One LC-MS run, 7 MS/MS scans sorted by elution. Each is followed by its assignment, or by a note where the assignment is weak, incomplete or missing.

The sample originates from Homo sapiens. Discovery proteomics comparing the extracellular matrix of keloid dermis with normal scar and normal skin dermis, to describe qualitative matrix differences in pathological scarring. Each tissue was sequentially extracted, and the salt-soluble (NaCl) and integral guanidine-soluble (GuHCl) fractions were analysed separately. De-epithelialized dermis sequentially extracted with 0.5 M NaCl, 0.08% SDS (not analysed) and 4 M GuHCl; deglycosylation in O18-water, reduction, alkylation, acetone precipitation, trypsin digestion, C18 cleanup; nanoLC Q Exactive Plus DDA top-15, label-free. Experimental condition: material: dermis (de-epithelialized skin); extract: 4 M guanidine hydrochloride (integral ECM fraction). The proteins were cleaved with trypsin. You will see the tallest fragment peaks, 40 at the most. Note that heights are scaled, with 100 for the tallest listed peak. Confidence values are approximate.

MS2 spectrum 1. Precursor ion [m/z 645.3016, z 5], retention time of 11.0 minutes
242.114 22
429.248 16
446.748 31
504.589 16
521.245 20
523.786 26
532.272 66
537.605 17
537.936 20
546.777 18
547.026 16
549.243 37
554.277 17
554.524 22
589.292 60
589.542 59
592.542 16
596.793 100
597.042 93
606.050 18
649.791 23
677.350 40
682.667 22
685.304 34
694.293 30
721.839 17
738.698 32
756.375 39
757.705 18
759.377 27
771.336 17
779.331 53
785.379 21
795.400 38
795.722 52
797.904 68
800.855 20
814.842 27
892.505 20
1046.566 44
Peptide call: DGSP[+15.9949]GGKGDRGENGSP[+15.9949]GAP[+15.9949]GAP[+15.9949]GHPGPP[+15.9949]GPVGPAGK 0.30
Fragment ions:
mz,ion
429.248,y5
446.748,y10 2+
1046.566,y12
523.786,y12 2+
677.350,y15 2+
797.904,y18 2+
532.272,y18 3+
694.293,b15 2+
779.331,b17 2+
814.842,b18 2+
242.114,int. P[+15.9949]GA
549.243,int. P[+15.9949]GAP[+15.9949]GH

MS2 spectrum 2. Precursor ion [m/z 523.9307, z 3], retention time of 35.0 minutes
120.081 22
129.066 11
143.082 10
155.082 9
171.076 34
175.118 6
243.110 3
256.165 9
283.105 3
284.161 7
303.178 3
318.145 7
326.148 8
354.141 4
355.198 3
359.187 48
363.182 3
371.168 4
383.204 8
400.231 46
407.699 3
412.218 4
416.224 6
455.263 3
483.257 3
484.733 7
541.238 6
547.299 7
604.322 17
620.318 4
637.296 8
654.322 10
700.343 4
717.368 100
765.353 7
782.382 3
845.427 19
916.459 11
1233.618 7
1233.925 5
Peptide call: GANGAP[+15.9949]GIAGAP[+15.9949]GFPGAR 0.75
Fragment ions:
mz,ion
175.118,y1
303.178,y3
400.231,y4
547.299,y5
604.322,y6
717.368,y7
359.187,y7 2+
845.427,y9
916.459,y10
129.066,b2
243.110,b3
371.168,b5
541.238,b7
654.322,b8
782.382,b10
383.204,y4-NH3
700.343,y7-NH3
283.105,b4-NH3
354.141,b5-NH3
637.296,b8-NH3
765.353,b10-NH3
143.082,int. P[+15.9949]G-CO
155.082,int. PG
171.076,int. P[+15.9949]G
284.161,int. P[+15.9949]GI
318.145,int. P[+15.9949]GF
355.198,int. AP[+15.9949]GI
412.218,int. P[+15.9949]GIAG
483.257,int. P[+15.9949]GIAGA
120.081,imm(F)

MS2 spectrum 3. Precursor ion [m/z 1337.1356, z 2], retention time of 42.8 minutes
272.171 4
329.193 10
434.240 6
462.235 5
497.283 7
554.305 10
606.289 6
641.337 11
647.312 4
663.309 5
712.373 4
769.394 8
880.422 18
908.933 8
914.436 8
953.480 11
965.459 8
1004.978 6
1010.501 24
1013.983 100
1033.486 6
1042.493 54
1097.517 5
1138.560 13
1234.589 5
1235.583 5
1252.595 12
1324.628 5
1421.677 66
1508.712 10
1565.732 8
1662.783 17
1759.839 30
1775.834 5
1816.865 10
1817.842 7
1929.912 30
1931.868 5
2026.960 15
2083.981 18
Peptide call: GFSGLQGPP[+15.9949]GPPGSPGEQGPSGASGPAGPR 0.75
Fragment ions:
mz,ion
272.171,y2
329.193,y3
497.283,y5
554.305,y6
641.337,y7
712.373,y8
769.394,y9
953.480,y11
1010.501,y12
1138.560,y13
1324.628,y15
1421.677,y16
1508.712,y17
1565.732,y18
1662.783,y19
1759.839,y20
880.422,y20 2+
1816.865,y21
908.933,y21 2+
1929.912,y22
965.459,y22 2+
2026.960,y23
1013.983,y23 2+
2083.981,y24
1042.493,y24 2+
462.235,b5
647.312,b7
914.436,b10
1252.595,b14
1817.842,b20
1004.978,y23-H2O 2+
1033.486,y24-H2O 2+
1097.517,y25-H2O 2+
1234.589,b14-H2O
434.240,a5
1235.583,b14-H2O isotope

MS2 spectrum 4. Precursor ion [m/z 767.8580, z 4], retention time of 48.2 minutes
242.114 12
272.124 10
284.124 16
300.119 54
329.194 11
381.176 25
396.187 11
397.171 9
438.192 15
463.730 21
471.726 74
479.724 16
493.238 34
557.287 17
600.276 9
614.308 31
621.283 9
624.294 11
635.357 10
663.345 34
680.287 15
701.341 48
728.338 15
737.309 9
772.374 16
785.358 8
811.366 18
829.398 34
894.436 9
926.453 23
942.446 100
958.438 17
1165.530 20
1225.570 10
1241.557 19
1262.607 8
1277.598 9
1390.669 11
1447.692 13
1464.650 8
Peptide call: GLP[+15.9949]GPPGAP[+15.9949]GPQGFQGPPGEP[+15.9949]GEP[+15.9949]GASGPMGPR 0.40
Fragment ions:
mz,ion
329.194,y3
557.287,y5
614.308,y6
701.341,y7
772.374,y8
829.398,y9
942.446,y10
471.726,y10 2+
1241.557,y13
621.283,y13 2+
811.366,y17 2+
663.345,b8
1262.607,b14
1390.669,b15
1447.692,b16
242.114,int. GAP[+15.9949]
284.124,int. PGE
300.119,int. GEP[+15.9949]
381.176,int. PPGE
396.187,int. P[+15.9949]GPQ
397.171,int. PGEP[+15.9949]
493.238,int. P[+15.9949]GPPGA
600.276,int. P[+15.9949]GPQGF

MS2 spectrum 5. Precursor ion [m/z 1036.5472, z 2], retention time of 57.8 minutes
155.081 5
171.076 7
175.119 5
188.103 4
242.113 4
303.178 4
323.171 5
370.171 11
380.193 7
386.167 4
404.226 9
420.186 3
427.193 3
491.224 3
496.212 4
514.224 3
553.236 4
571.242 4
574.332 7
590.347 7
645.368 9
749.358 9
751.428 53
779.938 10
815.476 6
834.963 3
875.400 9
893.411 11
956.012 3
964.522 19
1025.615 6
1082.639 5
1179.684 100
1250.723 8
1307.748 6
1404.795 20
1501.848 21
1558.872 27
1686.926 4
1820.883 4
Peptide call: GSP[+15.9949]GAQGPPGAPGPLGIAGITGAR 0.65
Fragment ions:
mz,ion
175.119,y1
303.178,y3
404.226,y4
574.332,y6
645.368,y7
815.476,y9
1025.615,y11
1082.639,y12
1179.684,y13
590.347,y13 2+
1250.723,y14
1307.748,y15
1404.795,y16
1501.848,y17
751.428,y17 2+
1558.872,y18
779.938,y18 2+
1686.926,y19
964.522,y22 2+
386.167,b5
514.224,b6
571.242,b7
893.411,b11
834.963,y19-H2O 2+
956.012,y22-NH3 2+
496.212,b6-H2O
553.236,b7-H2O
875.400,b11-H2O
155.081,int. GP
171.076,int. P[+15.9949]G
242.113,int. P[+15.9949]GA
323.171,int. PPGA
370.171,int. P[+15.9949]GAQ
380.193,int. QGPP
427.193,int. P[+15.9949]GAQG

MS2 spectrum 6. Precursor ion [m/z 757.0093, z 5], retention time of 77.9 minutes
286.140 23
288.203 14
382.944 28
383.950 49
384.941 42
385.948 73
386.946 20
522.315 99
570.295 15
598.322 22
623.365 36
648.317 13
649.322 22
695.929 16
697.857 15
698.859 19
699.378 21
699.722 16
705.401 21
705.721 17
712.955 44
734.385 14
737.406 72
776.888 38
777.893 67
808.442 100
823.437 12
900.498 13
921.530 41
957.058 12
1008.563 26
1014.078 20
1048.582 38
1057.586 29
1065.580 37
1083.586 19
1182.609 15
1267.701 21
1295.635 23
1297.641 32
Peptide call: VDAASLKGLNNLAKLGLSFNSISAVDN[+0.9840]GSLANTPHLR isolated at M+2 0.90
Calculated mass: 3778.0014 Da; Organism: Homo sapiens
Fragment ions:
mz,ion
288.203,y2
522.315,y4
623.365,y5
737.406,y6
808.442,y7
921.530,y8
1008.563,y9
1065.580,y10
1295.635,y12
648.317,y12 2+
697.857,y13 2+
776.888,y15 2+
286.140,b3
1083.586,b11
1267.701,b13
957.058,b19 2+
1014.078,b20 2+
1057.586,b21 2+
705.401,b21 3+
1048.582,b21-H2O 2+

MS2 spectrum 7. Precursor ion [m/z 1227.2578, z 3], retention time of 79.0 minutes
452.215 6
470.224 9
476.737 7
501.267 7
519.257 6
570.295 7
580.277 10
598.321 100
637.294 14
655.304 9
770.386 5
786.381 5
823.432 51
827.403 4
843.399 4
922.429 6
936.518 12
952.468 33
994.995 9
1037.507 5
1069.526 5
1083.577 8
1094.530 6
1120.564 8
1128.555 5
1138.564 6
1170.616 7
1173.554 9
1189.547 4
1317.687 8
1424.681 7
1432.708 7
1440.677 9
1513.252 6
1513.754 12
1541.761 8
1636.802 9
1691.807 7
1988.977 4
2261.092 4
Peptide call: TGDAGPVGPP[+15.9949]GPPGPPGPP[+15.9949]GPPSAGFDFSFLPQPPQEK 0.15 / TGDAGPVGPP[+15.9949]GPPGPP[+15.9949]GPPGPPSAGFDFSFLPQPPQEK 0.10 / TGDAGPVGPP[+15.9949]GPP[+15.9949]GPPGPPGPPSAGFDFSFLPQPPQEK 0.05
Localization is not certain.
Fragment ions (top candidate):
mz,ion
501.267,y4
598.321,y5
823.432,y7
936.518,y8
1083.577,y9
1170.616,y10
1317.687,y11
1432.708,y12
1636.802,y14
1988.977,y18
994.995,y18 2+
1128.555,y21 2+
1513.252,y30 2+
1541.761,y31 2+
655.304,b8
922.429,b11
1173.554,b14
1424.681,b17
1691.807,b20
580.277,b7-H2O
637.294,b8-H2O
452.215,int. PPQE
519.257,int. PP[+15.9949]GPPG
1513.754,y30 2+ isotope